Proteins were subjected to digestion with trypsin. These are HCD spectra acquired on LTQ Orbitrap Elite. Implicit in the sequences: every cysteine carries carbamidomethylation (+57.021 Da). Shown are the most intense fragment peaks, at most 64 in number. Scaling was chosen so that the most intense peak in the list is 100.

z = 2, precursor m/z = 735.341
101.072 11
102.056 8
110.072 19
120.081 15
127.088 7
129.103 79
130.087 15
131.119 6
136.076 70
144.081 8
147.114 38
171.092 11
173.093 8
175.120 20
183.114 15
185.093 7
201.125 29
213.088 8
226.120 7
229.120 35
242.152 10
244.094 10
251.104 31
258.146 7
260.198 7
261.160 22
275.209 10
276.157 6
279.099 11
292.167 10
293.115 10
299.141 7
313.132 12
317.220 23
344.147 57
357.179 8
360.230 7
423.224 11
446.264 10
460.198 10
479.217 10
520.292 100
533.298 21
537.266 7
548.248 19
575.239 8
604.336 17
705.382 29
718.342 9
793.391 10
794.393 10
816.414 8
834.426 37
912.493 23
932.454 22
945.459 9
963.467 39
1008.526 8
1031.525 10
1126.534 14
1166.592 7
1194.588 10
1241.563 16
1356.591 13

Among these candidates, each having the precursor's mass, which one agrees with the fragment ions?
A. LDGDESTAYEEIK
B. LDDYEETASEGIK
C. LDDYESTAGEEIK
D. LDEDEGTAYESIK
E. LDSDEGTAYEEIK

Choice B (LDDYEETASEGIK).

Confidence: 0.99
Peak identities: imm. E at 102.056; y1-H2O at 129.103; y1-NH3 at 130.087; imm. Y at 136.076; y1 at 147.114; internal TA at 173.093; a2 at 201.125; b2 at 229.120; internal DY-CO at 251.104; y2 at 260.198; internal DY at 279.099; internal YE at 293.115; y3 at 317.220; b3 at 344.147; y4 at 446.264; y5 at 533.298; y6 at 604.336; y7 at 705.382; y8-H2O at 816.414; y8 at 834.426; y9-H2O at 945.459; y9 at 963.467; y10 at 1126.534; y11 at 1241.563; y12 at 1356.591